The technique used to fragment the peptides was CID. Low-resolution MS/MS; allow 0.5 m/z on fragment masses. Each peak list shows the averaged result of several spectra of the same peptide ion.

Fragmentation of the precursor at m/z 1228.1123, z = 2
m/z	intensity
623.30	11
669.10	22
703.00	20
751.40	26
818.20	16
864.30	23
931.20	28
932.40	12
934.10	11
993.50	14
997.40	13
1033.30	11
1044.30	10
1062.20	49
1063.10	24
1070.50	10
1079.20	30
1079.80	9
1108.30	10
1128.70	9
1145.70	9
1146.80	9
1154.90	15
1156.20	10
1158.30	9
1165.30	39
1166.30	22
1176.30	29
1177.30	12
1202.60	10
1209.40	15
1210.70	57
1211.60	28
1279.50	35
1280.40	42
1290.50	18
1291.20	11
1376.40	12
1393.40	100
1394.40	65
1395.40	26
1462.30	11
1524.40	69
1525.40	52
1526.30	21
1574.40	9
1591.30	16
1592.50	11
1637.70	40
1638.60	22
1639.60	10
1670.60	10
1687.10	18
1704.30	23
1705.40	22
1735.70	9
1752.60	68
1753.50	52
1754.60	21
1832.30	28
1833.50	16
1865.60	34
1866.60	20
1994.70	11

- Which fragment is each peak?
  623.30 y(5) | 751.40 y(6) | 864.30 y(7) | 993.50 y(8) | 1108.30 y(9) | 1165.30 y(10) | 1279.50 y(11) | 1393.40 y(12) | 1524.40 y(13) | 1637.70 y(14) | 1752.60 y(15) | 1865.60 y(16) | 997.40 y(17)(2+) | 1079.20 y(18)(2+) | 703.00 b(6) | 818.20 b(7) | 931.20 b(8) | 1062.20 b(9) | 1176.30 b(10) | 1290.50 b(11) | 1462.30 b(13) | 1591.30 b(14) | 1376.40 y(12)-17 | 1044.30 b(9)-18 | 1158.30 b(10)-18 | 1574.40 b(14)-17 | 1063.10 b(9) 13C | 1166.30 y(10) 13C | 1177.30 b(10) 13C | 1394.40 y(12) 13C | 1525.40 y(13) 13C | 1592.50 b(14) 13C | 1638.60 y(14) 13C | 1753.50 y(15) 13C | 1866.60 y(16) 13C

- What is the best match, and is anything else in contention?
  AQVYQIDLMNNGDEIQSYLLK
Assignment confidence: 99%

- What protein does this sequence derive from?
  Glutaredoxin-1 (grx1, O36032), residues 42 to 62.

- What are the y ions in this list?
  y5, y6, y7, y8, y9, y10, y11, y12, y13, y14, y15, y16, y17 and y18.